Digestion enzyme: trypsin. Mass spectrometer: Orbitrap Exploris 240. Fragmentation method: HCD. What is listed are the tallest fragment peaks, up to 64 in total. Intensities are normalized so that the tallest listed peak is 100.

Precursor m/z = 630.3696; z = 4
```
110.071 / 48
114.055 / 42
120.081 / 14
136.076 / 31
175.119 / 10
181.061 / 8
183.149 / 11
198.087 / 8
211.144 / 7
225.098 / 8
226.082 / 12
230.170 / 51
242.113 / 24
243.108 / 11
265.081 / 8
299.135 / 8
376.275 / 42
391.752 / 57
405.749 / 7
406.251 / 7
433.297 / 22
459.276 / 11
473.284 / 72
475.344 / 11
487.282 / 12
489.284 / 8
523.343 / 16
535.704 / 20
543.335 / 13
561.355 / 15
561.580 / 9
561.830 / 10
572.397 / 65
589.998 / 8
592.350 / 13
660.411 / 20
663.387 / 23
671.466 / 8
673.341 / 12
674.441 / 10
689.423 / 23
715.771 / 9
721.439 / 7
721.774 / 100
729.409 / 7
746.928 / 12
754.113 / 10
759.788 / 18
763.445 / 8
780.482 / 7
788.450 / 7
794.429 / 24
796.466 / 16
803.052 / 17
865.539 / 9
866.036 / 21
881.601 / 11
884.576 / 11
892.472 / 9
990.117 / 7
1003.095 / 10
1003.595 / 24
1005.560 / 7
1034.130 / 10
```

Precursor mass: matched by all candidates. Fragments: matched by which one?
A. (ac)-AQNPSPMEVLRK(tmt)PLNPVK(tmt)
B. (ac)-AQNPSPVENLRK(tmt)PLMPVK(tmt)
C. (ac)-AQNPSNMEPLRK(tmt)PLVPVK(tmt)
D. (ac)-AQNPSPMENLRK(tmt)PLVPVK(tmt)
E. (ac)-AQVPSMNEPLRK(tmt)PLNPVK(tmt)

Answer: C
Compare the matched b and y ions: 10 for A, 10 for B, 14 for C, 12 for D and 6 for E.

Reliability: confident, 99%
Annotation:
721.774	y_15+++
572.397	y_3
230.170	cleaved tag
114.055	b_1
376.275	y_1
242.113	b_2
689.423	y_14+++
535.704	y_10+++
660.411	y_13+++
759.788	y_16+++
803.052	y_10++
881.601	y_6
475.344	y_2
671.466	y_4
299.135	internal NPS
990.117	y_13++